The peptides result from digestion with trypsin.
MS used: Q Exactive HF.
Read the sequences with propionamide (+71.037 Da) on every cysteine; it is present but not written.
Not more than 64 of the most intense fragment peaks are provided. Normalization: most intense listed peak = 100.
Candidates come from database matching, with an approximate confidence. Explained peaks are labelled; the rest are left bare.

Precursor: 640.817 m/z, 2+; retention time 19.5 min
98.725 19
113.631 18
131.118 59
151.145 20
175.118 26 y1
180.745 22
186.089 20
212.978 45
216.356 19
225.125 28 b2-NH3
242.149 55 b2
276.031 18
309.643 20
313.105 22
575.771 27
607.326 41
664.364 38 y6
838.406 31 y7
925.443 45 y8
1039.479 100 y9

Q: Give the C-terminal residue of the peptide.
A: Arginine (R)

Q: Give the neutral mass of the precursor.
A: Neutral mass = 2 × (m/z − 1.00728) = 1279.619 Da.

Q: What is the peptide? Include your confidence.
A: LQNSCTSSITR, probability 99%

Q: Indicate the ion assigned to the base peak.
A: m/z 1039.479 is y9: the last 9 residues (NSCTSSITR), charge 1+.

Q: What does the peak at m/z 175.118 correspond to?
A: m/z 175.118 is assigned as y1, that is, the last residue (R), charge 1+.

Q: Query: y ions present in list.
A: y1, y6, y7, y8 and y9.